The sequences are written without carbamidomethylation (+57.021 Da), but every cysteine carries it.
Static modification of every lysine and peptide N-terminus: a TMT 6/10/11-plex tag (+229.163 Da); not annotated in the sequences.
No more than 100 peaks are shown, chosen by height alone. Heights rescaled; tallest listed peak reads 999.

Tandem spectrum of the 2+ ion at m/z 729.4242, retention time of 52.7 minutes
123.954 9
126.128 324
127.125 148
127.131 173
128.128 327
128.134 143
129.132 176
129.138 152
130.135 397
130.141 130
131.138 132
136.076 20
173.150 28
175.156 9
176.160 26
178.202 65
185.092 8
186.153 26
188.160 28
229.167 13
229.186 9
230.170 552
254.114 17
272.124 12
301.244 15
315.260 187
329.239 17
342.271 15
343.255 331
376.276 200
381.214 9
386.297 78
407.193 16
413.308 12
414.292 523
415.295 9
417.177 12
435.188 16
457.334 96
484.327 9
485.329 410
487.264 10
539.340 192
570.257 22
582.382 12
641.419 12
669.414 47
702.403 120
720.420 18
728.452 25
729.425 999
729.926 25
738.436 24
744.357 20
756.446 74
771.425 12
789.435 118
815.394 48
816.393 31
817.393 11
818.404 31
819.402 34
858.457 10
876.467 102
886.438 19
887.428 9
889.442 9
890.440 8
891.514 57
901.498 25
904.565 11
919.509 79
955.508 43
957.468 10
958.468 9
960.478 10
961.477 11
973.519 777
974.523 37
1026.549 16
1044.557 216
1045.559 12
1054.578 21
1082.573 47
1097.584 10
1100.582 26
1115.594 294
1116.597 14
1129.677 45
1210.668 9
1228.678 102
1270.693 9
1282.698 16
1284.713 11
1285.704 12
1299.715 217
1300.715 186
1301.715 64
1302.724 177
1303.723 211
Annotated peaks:
p++	729.425
y6+	973.519
intact tag	230.170
b2+	414.292
b3+	485.329
tag reporter	130.135
b1+	343.255
tag reporter	128.128
tag reporter	126.128
y8+	1115.594
y7+	1044.557
y1+	376.276
y2+	539.340
a1+	315.260
tag reporter	129.132
tag reporter	127.131
tag reporter	129.138
tag reporter	127.125
tag reporter	128.134
tag reporter	131.138
tag reporter	130.141
y3+	702.403
y4+	789.435
y5+	876.467
a3+	457.334
b7+	919.509
a2+	386.297
b6+	756.446
a7+	891.514
b8+	1082.573
b5+	669.414
y6-H2O+	955.508
y6+ isotope	974.523
a6+	728.452
p++ isotope	729.926
b7-H2O+	901.498
b6-H2O+	738.436
a8+	1054.578
immonium Y	136.076
p-H2O++	720.420
internal PSS-H2O	254.114
y7-H2O+	1026.549
internal PSSY	435.188
y8+ isotope	1116.597
b4+	582.382
a5+	641.419
internal PSS	272.124
y7+ isotope	1045.559
y4-H2O+	771.425
y8-H2O+	1097.584
y5-H2O+	858.457
y6++	487.264
b2+ isotope	415.295
internal PS	185.092
Best candidate: LAAPSSYYK
Assignment confidence: firm, 99%
Elemental formula: C63[13C]8H110N12[15N]2O18 | Mass error: +0.5 ppm | Explained intensity: 83% | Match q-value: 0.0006 | Protein: 4-hydroxyphenylpyruvate dioxygenase (Hpd, P49429) | Peptide ends: one end was not made by the enzyme

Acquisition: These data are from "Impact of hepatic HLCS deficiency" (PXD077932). Species sampled: Mus musculus. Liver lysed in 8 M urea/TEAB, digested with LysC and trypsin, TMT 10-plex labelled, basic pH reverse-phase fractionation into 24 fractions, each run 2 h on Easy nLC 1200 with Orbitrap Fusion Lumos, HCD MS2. Recorded for this sample: run type: fraction series; material: liver; genotype: Hlcs floxed; time: 24 h fasted; tmt mix: eGFP-injected control and iCre-injected Hlcs liver knockout; fraction: 11. The protein sample was treated with trypsin for digestion. Note that the data were acquired on Orbitrap Fusion Lumos with HCD fragmentation.